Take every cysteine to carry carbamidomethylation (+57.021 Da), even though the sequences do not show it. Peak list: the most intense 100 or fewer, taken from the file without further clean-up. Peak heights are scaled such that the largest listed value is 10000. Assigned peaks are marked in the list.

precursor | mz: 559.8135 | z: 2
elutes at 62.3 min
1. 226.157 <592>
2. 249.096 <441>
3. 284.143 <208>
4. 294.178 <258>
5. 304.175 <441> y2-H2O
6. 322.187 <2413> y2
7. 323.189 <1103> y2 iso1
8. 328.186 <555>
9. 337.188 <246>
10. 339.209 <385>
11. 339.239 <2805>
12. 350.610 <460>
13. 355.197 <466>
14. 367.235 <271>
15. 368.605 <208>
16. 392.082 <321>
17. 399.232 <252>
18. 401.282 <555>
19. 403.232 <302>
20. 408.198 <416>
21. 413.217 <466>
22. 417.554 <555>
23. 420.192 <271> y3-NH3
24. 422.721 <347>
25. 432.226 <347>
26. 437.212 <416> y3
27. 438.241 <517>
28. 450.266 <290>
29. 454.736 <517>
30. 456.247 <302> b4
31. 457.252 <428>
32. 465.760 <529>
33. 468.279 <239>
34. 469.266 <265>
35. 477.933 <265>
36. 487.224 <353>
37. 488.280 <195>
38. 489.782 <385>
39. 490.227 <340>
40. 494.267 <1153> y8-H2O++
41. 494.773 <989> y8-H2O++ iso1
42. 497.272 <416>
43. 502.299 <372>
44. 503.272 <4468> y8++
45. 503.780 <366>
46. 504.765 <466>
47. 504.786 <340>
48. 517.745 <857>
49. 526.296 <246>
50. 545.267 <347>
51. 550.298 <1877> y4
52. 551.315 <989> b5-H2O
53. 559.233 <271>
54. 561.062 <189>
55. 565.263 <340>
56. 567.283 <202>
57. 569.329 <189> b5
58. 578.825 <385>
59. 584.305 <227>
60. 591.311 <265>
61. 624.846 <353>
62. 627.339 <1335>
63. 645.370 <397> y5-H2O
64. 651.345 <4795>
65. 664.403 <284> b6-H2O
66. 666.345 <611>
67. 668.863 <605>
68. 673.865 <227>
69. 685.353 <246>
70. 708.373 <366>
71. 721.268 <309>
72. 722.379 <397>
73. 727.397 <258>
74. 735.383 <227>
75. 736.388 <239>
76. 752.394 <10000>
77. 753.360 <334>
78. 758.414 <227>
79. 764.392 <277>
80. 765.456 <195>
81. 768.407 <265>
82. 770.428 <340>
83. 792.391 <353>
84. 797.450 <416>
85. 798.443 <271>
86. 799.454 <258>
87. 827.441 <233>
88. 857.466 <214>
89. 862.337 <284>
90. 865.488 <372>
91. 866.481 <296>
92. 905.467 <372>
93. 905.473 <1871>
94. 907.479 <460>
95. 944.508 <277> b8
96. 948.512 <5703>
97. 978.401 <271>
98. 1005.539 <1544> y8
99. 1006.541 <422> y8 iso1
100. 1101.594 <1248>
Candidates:
* LVNELLDFR: 99%
Formula: C51H83N13O15
Precursor mass error: -0.6 ppm
Matched intensity: 24%

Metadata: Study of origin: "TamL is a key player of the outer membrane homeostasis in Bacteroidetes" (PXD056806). Species: Flavobacterium johnsoniae. Sample details: medium: CYE medium. Digestion of the proteins employed trypsin. Mass spectrometer used: timsTOF Pro.